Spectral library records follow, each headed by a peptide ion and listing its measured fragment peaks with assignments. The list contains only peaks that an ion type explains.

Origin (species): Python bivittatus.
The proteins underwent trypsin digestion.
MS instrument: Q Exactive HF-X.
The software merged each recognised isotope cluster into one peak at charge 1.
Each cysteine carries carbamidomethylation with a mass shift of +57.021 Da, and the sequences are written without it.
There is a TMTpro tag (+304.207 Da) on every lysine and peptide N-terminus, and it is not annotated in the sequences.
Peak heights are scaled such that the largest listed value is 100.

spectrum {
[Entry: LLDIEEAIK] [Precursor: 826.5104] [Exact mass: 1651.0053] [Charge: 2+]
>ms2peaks
305.214, 14.32 whole tag
390.304, 8.98 a1
418.299, 27.22 b1
451.320, 39.38 y1
531.383, 11.90 b2
564.404, 13.28 y2
635.441, 12.92 y3
646.410, 34.62 b3
759.494, 11.66 b4
764.484, 10.11 y4
888.536, 12.54 b5
893.527, 10.19 y5
1006.611, 13.42 y6
1017.579, 18.18 b6
1088.616, 21.42 b7
1121.639, 7.35 y7
1201.700, 14.05 b8
1234.724, 8.33 y8
1652.013, 100.00 p
}
Posterior probability: 99%

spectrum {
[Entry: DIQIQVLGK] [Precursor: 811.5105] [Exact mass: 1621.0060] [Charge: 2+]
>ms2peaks
242.150, 5.82 int(IQ)
305.214, 15.66 whole tag
420.241, 55.66 b1
451.320, 22.23 y1
505.331, 5.82 a2
508.342, 48.85 y2
533.326, 24.51 b2
621.426, 40.87 y3
633.389, 7.91 a3
661.385, 55.52 b3
720.494, 22.05 y4
746.474, 8.61 a4
774.468, 33.42 b4
831.526, 8.61 y5-NH3
848.553, 19.29 y5
874.532, 5.27 a5
902.527, 46.44 b5
961.637, 13.65 y6
973.601, 4.52 a6
1001.596, 32.57 b6
1089.696, 6.88 y7
1114.679, 18.63 b7
1171.701, 4.99 b8
1202.780, 7.94 y8
1622.014, 100.00 p
}
Posterior probability: 99%

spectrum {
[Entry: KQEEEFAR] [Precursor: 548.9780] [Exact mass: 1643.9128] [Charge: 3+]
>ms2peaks
112.087, 9.13 Imm-R-NH3
120.081, 14.88 Imm-F
158.092, 12.72 y1-NH3
175.119, 58.48 y1
229.129, 8.83 y2-NH3
246.156, 9.40 y2
305.214, 14.97 whole tag
393.224, 15.90 y3
522.268, 13.35 y4
651.309, 13.77 y5
908.408, 10.45 y7
1252.703, 22.51 b5
1644.917, 100.00 p
}
Posterior probability: 99%